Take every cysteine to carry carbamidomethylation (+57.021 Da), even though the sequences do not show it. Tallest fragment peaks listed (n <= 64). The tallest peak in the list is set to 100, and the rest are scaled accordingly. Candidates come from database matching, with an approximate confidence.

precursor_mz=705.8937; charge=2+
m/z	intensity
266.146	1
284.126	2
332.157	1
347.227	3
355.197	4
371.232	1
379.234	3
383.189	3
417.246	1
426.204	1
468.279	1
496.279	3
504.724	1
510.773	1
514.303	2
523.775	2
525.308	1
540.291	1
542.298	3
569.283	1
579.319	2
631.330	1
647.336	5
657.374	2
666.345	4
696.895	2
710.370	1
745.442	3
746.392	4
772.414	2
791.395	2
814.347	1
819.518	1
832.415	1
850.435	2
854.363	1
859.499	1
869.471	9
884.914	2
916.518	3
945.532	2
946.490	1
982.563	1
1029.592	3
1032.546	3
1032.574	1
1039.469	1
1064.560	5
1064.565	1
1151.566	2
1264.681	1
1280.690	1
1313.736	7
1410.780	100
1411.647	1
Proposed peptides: {"PPAISAEPSITLSK": "very strong, 99%"}
Mods: none
Formula: C63H107N15O21
Protein match: Protein LYRIC (Mtdh, Q80WJ7)
Precursor neutral mass: 1409.773 Da
Residues whose order the peaks leave open: P2-A3, A6-E7, P8-S9, I10-T11, L12-S13
Assignments:
266.146	1	b3
284.126	2	unknown
332.157	1	unknown
347.227	3	y3
355.197	4	unknown
371.232	1	unknown
379.234	3	b4
383.189	3	unknown
417.246	1	unknown
426.204	1	unknown
468.279	1	unknown
496.279	3	unknown
504.724	1	unknown
510.773	1	unknown
514.303	2	unknown
523.775	2	unknown
525.308	1	unknown
540.291	1	unknown
542.298	3	unknown
569.283	1	unknown
579.319	2	unknown
631.330	1	unknown
647.336	5	unknown
657.374	2	y13 2+
666.345	4	b7
696.895	2	precursor-H2O 2+
710.370	1	unknown
745.442	3	y7
746.392	4	unknown
772.414	2	unknown
791.395	2	unknown
814.347	1	unknown
819.518	1	unknown
832.415	1	b9-H2O
850.435	2	b9
854.363	1	unknown
859.499	1	unknown
869.471	9	unknown
884.914	2	unknown
916.518	3	unknown
945.532	2	y9
946.490	1	unknown
982.563	1	unknown
1029.592	3	unknown
1032.546	3	y10
1032.574	1	unknown
1039.469	1	unknown
1064.560	5	b11
1064.565	1	unknown
1151.566	2	unknown
1264.681	1	b13
1280.690	1	unknown
1313.736	7	y13
1410.780	100	precursor
1411.647	1	unknown

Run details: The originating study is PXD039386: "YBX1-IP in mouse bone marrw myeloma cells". Material from Mus musculus was analysed. Cell lysis, YBX1 immunoprecipitation, SDS-PAGE, in-gel reduction (DTT), alkylation (iodoacetamide) and trypsin digestion, peptide extraction with acetonitrile/formic acid; LC-MS/MS on Q Exactive HF. Conditions of this sample: material: bone marrow myeloma cells; treatment: immunoprecipitation with anti-YBX1 antibody; extract: YBX1 immunoprecipitate, in-gel trypsin digest. The sample was digested using trypsin. Setup: Q Exactive HF, CID.